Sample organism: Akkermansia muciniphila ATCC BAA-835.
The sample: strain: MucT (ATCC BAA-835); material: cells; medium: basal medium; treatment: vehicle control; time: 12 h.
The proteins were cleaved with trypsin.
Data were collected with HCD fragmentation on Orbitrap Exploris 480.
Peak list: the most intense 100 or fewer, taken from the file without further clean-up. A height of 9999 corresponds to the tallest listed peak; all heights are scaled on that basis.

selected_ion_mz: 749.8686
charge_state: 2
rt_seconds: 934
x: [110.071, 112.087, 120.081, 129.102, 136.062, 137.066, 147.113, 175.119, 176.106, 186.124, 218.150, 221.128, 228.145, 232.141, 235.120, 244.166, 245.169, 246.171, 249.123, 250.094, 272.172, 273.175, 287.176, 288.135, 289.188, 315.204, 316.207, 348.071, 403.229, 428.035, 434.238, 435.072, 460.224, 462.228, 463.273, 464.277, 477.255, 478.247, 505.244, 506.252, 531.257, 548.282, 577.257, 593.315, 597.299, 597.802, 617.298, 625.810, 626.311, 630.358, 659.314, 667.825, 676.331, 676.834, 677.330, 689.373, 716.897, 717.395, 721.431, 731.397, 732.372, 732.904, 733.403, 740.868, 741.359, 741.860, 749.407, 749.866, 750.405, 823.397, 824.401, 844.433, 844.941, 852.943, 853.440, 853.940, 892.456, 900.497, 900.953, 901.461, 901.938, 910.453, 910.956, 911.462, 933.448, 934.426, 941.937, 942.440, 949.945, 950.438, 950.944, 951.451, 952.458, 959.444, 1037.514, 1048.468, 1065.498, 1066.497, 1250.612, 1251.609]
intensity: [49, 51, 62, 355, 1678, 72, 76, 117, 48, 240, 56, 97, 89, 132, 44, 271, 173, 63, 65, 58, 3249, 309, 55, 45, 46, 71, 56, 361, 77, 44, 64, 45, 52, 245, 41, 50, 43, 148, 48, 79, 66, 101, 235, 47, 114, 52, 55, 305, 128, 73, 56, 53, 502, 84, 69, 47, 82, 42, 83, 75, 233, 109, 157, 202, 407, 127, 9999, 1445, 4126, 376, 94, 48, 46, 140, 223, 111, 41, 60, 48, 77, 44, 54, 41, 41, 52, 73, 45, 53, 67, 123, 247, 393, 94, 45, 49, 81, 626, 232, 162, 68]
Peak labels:
175.12	y1
232.14	y2
462.23	y4
577.26	y5
951.45	y8
1065.50	y9
597.30	y10^2
1250.61	y11
625.81	y11^2
249.12	b2
434.24	b4
548.28	b5
1037.51	b9
933.45	y8-H2O
934.43	y8-NH3
1048.47	y9-NH3
617.30	y11-NH3^2
667.83	y12-NH3^2
288.14	b3-H2O
531.26	b5-NH3
659.31	b6-NH3
221.13	a2
740.87	prec-H2O^2
741.36	prec-NH3^2
749.87	prec^2
112.09	immonium R-NH3
120.08	immonium F
597.80	y10^2 isotope
626.31	y11^2 isotope
741.86	prec-NH3^2 isotope
952.46	y8 isotope
1066.50	y9 isotope
1251.61	y11 isotope
Match: FTGKNQFVDTEGR
Confidence in the match: confident
PTMs: none
Molecular formula: C65H99N19O22
Precursor error: +1.0 ppm
Backbone bonds with an ion: 8 of 12
From protein: 50S ribosomal protein L31 (Amuc_1430, B2UKX9)
Position in protein: 75-87